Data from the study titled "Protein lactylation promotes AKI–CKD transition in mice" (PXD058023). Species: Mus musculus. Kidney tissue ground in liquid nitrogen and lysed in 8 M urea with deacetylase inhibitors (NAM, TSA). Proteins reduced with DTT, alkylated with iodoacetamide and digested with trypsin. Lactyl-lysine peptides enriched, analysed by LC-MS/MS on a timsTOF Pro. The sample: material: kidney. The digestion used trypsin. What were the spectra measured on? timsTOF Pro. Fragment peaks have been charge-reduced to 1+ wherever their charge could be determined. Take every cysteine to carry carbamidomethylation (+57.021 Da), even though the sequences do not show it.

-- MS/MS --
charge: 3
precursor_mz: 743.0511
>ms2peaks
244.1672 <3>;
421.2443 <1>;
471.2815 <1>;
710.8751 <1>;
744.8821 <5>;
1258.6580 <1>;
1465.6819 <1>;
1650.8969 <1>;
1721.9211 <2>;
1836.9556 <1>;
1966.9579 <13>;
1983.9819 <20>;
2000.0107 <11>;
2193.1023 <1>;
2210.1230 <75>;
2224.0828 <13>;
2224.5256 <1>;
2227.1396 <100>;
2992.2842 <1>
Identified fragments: 244.1672 is y2 +PK, 421.2443 is y7 2+, 1650.8969 is y13, 1721.9211 is y14 +A, 1836.9556 is y15 +D, 2000.0107 is y16 +Y, 1983.9819 is b16, 1966.9579 is b16-NH3, 2227.1396 is precursor
Peptide call: QVYDAHTK[hydroxyisobutyryl]EIDLVNRDPK
Reliability: speculative, 35%
Also possible: none
Measured neutral mass: 2226.131 Da